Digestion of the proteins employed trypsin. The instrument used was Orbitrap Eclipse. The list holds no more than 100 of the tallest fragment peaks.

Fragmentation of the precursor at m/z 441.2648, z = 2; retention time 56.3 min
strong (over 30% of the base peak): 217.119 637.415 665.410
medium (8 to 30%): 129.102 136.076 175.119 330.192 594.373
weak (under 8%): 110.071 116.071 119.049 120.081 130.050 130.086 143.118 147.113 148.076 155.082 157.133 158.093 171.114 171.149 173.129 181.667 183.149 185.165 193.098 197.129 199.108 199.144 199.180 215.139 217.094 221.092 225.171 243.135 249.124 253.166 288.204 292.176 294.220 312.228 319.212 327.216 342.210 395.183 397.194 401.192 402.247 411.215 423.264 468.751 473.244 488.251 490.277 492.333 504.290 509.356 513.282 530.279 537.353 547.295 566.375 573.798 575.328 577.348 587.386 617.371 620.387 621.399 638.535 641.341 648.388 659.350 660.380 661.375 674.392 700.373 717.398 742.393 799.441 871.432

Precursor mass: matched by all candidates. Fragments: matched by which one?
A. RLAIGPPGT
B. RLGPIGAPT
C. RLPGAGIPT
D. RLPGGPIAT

Answer: B
Matched b and y fragment ions: 0 for A, 5 for B, 2 for C and 0 for D.

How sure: 95%
Fragment ions: y2-H2O = 199.11, y2 = 217.12, b2-NH3 = 253.17, b3 = 327.22, a5 = 509.36, b5 = 537.35, a6 = 566.38, b6-NH3 = 577.35, b6 = 594.37, a7 = 637.42, b7-NH3 = 648.39, b7 = 665.41